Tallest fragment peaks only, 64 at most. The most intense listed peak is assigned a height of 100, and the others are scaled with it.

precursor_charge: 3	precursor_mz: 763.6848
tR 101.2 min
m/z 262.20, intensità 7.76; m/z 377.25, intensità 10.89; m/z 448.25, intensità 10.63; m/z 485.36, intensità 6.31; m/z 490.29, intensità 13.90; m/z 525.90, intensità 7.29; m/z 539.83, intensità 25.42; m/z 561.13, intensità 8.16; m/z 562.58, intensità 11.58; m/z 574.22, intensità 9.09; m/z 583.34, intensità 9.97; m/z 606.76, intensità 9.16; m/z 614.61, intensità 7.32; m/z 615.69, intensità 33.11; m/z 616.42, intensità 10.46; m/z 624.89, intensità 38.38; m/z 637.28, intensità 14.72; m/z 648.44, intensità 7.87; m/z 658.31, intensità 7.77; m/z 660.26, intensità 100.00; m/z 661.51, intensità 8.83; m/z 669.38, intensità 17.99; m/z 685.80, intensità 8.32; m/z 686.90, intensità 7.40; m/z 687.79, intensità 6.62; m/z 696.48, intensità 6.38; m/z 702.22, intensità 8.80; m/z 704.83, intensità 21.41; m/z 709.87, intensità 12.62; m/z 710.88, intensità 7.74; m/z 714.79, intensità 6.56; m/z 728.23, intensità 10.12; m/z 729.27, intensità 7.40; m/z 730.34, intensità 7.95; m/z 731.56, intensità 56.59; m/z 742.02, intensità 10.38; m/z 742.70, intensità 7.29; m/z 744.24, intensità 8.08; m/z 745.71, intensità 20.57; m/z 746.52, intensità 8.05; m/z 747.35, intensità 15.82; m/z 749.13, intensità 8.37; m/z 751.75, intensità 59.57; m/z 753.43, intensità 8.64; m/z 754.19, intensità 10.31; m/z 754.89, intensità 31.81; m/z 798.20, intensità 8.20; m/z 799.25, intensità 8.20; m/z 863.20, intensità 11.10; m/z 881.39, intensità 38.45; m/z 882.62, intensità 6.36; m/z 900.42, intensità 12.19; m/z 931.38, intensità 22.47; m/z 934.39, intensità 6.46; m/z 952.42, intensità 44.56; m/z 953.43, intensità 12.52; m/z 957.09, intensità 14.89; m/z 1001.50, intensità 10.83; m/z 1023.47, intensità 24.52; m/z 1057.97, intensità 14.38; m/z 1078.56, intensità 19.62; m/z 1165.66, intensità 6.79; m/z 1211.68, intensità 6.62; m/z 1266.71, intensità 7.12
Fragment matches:
y2	262.20
y3	377.25
y4	490.29
y5	637.28
y7	881.39
y8	952.42
y9	1023.47
y11	1211.68
y11 2+	606.76
b3	485.36
b7	931.38
b8	1078.56
b8 2+	539.83
b9	1165.66
b9 2+	583.34
b10	1266.71
b11 2+	669.38
b12 2+	704.83
b15 2+	900.42
b16 2+	957.09
b18 2+	1057.97
y8-H2O	934.39
b10-H2O 2+	624.89
b11-H2O 2+	660.26
b13-H2O 2+	753.43
y8 M+1	953.43
Match: [TMT6plex]-AAIEDSDFSTAADEM[Oxidation]LDSR
Posterior probability: 0.99
Lower-ranked matches: none found
Modifications: a TMT 6/10/11-plex tag on the N-terminus and oxidation on M15
Calculated monoisotopic mass: 2288.0317 Da
Precursor mass error: +0.4 ppm
Explained intensity: 51%
Bonds covered: 12 of 18
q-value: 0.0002
Precursor neutral mass: 2288.033 Da
Order taken from the database: A1-I3, E4-D7, D13-E14

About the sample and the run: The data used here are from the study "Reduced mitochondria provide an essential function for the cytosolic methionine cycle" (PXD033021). Material from Paratrimastix pyriformis was analysed. Sample details: material: cells; tmt channels: differential centrifugation subcellular fractions (LOPIT). The digestion used trypsin. MS instrument: Orbitrap Fusion | fragmentation: CID. Fragment m/z values are accurate only to about 0.5.